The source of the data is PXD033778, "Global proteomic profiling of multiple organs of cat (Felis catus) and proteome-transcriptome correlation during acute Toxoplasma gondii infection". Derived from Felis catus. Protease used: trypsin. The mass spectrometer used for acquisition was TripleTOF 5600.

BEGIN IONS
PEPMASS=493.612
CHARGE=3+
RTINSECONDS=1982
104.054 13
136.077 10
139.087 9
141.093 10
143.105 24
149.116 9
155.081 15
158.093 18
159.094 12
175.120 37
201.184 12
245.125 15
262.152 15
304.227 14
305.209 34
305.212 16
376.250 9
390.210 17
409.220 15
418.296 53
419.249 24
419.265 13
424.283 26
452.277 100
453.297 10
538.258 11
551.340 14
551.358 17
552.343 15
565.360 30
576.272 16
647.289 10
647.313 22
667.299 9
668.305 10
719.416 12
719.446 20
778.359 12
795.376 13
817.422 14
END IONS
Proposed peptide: (itraq8)-IFPGLAADQSR
ID confidence: 99%
Close rivals: -
Elemental formula: C59[13C]7H107N18[15N]O19
Calculated mass: 1477.8196 Da
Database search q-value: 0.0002
Organism: Felis catus
Precursor neutral mass: 1477.814 Da
Marked peaks:
ion	m/z
y1-NH3	158.093
y1	175.120
y2-NH3	245.125
y2	262.152
intact tag	305.212
y3	390.210
y8^2+	409.220
b1	418.296
b2	565.360
y5	576.272
y6	647.313
b4	719.446
y8	817.422